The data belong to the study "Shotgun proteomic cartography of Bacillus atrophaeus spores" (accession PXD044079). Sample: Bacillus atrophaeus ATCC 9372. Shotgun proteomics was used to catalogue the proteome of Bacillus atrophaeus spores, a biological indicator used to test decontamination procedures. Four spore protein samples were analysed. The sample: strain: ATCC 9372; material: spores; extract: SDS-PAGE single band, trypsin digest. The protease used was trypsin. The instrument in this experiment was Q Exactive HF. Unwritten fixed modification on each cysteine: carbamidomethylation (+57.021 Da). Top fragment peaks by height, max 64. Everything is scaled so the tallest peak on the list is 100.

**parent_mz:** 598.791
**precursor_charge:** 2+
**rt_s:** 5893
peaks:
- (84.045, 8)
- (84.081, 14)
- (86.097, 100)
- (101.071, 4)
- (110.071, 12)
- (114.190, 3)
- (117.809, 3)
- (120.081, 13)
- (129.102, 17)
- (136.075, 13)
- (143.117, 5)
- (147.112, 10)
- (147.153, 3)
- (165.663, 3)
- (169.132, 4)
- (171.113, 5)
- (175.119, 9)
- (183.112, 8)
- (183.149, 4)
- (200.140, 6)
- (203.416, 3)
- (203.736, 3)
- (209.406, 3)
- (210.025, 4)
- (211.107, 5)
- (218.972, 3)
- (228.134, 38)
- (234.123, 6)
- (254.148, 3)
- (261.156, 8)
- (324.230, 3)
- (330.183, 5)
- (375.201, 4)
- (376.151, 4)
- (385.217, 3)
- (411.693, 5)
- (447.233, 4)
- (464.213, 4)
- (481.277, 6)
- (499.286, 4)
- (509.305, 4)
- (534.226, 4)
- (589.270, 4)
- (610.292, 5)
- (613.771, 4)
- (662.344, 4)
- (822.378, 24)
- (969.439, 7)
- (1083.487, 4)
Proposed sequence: INFPDYWNK (almost certain)
PTMs: none; Elemental formula: C58H77N13O15; Bonds covered: 7 of 8; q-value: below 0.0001; From protein: Lipoprotein component of the germination receptor B (BATR1942_15795, A0ABM5M1Q7); Position in protein: 336-344; Species: Bacillus atrophaeus; Measured neutral mass: 1195.567 Da; Residues whose order the peaks leave open: P4-D5
What each peak is:
| m/z | ion |
|---|---|
| 84.081 | immonium K-NH3 |
| 86.097 | immonium L/I |
| 120.081 | immonium F |
| 129.102 | y1-H2O |
| 136.075 | immonium Y |
| 147.112 | y1 |
| 200.140 | a2 |
| 211.107 | b2-NH3 |
| 228.134 | b2 |
| 261.156 | y2 |
| 375.201 | b3 |
| 376.151 | internal PDY |
| 411.693 | y6++ |
| 447.233 | y3 |
| 610.292 | y4 |
| 822.378 | y6 |
| 969.439 | y7 |
| 1083.487 | y8 |